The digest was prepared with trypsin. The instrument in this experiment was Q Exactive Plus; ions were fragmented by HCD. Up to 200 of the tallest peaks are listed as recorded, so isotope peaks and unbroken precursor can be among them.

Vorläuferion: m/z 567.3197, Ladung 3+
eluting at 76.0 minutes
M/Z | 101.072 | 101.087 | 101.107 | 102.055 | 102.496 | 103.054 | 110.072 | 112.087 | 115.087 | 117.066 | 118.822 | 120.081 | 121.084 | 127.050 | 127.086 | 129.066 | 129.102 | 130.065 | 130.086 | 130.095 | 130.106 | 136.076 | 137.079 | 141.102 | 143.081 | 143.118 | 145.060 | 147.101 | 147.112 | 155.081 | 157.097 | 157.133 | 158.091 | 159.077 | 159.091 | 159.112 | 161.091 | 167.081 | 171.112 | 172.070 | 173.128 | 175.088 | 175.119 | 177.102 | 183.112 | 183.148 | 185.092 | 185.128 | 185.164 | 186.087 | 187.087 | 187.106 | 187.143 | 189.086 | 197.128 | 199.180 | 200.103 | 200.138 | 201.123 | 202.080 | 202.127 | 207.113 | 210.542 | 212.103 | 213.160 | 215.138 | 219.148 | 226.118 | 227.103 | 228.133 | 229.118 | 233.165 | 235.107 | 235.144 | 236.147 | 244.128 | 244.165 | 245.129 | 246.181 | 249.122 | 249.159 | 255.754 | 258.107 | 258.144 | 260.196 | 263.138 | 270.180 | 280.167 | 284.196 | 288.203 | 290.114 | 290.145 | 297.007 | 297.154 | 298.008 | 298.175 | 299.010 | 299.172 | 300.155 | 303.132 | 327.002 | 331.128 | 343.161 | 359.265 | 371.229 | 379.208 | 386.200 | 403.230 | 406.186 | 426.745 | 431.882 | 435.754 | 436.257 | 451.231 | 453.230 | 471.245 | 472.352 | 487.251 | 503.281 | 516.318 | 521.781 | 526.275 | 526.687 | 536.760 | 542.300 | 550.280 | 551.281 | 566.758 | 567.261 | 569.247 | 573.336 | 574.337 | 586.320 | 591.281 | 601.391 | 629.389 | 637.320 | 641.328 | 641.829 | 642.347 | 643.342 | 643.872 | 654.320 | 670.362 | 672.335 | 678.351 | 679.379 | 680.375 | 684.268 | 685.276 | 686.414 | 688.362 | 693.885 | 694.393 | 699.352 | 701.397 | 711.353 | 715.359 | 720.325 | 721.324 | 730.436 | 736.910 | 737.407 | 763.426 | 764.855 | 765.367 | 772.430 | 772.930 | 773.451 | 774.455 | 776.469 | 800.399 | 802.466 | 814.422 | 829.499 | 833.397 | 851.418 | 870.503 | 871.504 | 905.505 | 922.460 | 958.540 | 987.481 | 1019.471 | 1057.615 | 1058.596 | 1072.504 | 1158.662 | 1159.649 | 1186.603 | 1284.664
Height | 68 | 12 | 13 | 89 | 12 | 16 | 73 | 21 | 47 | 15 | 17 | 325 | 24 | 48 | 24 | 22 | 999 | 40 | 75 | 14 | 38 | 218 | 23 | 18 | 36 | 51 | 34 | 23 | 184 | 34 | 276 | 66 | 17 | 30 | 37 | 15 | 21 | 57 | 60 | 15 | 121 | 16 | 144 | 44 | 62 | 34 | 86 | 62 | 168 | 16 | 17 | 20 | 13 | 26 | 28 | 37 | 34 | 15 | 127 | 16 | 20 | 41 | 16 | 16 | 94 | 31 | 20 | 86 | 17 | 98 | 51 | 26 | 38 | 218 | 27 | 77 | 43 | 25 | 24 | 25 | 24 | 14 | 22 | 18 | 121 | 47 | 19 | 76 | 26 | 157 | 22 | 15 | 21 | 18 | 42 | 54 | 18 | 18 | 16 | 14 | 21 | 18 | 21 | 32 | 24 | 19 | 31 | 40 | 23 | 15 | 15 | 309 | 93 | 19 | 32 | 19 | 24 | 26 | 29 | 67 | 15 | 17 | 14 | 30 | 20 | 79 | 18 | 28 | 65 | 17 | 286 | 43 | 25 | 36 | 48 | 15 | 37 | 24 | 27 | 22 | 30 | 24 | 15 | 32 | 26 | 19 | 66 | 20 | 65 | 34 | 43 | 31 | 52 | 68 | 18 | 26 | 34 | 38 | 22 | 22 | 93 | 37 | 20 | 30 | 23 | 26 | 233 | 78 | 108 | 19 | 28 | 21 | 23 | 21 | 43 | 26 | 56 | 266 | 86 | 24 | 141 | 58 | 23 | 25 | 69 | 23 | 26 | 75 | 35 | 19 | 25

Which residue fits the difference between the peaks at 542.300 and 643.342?
The gap comes to 101.042. The residue that fits is threonine (T), residue mass 101.048.

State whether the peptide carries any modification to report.
No, none.

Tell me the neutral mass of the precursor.
First m/z − 1.00728, then × 3: 1698.937 Da.

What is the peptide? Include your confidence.
1. GVAADKTVEVEELVIK (99%)

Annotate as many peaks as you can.
immonium K (101.107); immonium E (102.055); a2 (129.102); y1-NH3 (130.086); y1 (147.112); b2 (157.097); a3 (200.138); b3 (228.133); AAD internal (258.107); y2 (260.196); b6-NH3++ (263.138); b4 (299.172); y3 (359.265); AADK internal (386.200); VEEL internal (471.245); y4 (472.352); b6 (542.300); b11++ (550.280); y5 (601.391); b7 (643.342); y11++ (643.872); y12++ (701.397); y6 (730.436); y13++ (736.910); y13++ isotope (737.407); y14-H2O++ (763.426); y14++ (772.430); y14++ isotope (772.930); y7 (829.499); y8 (958.540); y9 (1057.615); y10 (1158.662)

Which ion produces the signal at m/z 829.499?
The peak at m/z 829.499 comes from y7, that is, the last 7 residues (VEELVIK), charge 1+.

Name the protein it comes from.
Peptidase M16C associated domain-containing protein (Mp_4g12970, A0AAF6B9C8), residues 459 to 474; number of other genes with the same peptide: 1.

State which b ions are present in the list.
b2, b3, b4, b6, b7 and b11.